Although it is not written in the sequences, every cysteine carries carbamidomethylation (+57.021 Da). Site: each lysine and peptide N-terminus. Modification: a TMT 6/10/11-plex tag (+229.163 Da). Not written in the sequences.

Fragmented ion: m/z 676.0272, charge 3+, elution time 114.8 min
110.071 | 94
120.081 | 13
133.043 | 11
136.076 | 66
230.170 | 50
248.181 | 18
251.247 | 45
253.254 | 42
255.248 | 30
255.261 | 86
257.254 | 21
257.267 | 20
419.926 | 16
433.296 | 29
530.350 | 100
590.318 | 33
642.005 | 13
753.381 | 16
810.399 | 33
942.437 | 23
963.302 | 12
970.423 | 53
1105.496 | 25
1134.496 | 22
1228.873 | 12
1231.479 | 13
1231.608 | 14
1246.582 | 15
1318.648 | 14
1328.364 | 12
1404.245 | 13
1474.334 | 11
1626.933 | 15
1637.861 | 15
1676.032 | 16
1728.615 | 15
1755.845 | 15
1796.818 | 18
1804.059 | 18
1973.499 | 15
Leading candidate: CSLYGCYLLHPGK [secure, 99%]
Modified residues: only the fixed ones
Calculated monoisotopic mass: 2025.0582 Da
Precursor mass error: +0.8 ppm
Matched intensity: 41%
Observed mass: 2025.060 Da
Residues whose order the peaks leave open: C1-L3, C6-L8, L9-H10, G12-K13
Matched peaks:
| m/z | ion |
|---|---|
| 433.30 | y2 |
| 530.35 | y3 |
| 590.32 | b3 |
| 753.38 | b4 |
| 810.40 | b5 |
| 1246.58 | b8 |
| 110.07 | immonium H |
| 133.04 | immonium C(cam) |
| 136.08 | immonium Y |
| 230.17 | intact tag |

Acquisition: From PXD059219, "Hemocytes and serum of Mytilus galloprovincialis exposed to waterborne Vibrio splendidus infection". The sample was prepared from Mytilus galloprovincialis. The protein sample was treated with trypsin for digestion. Tandem mass spectra were obtained on LTQ Orbitrap Elite.